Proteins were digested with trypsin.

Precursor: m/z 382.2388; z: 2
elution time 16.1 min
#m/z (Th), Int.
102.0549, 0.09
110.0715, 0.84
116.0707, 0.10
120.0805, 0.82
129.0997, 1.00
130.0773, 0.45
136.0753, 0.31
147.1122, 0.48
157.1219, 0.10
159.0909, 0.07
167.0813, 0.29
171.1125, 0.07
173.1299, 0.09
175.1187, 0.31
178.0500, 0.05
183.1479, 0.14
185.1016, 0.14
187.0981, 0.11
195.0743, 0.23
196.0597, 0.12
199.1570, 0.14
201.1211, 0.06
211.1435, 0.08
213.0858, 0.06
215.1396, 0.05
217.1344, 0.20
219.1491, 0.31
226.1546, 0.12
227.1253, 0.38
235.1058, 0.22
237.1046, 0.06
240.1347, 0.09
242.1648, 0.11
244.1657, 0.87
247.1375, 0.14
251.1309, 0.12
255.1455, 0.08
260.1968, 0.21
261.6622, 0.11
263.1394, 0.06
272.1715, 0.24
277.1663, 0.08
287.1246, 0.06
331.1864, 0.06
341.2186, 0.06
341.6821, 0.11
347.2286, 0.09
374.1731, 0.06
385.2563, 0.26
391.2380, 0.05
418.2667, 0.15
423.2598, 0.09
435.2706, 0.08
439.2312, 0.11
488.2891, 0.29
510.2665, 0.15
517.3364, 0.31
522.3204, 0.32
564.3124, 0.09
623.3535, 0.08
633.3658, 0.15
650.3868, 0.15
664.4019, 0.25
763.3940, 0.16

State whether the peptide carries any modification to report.
No modifications to list.

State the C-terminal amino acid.
Lysine, K.

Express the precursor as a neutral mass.
762.463 Da, calculated as (m/z − 1.00728) × 2.

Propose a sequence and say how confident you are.
VFVASIK, 99%

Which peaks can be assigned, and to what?
120.0805,imm(F)
147.1122,y1
201.1211,y4-NH3 2+
219.1491,a2
260.1968,y2
347.2286,y3
418.2667,y4
517.3364,y5
664.4019,y6

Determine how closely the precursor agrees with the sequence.
Theory gives m/z 382.2393; the error is then -1.2 ppm.

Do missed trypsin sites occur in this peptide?
None were missed.

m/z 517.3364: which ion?
Identity of m/z 517.3364: y5 - the last 5 residues (VASIK), charge 1+.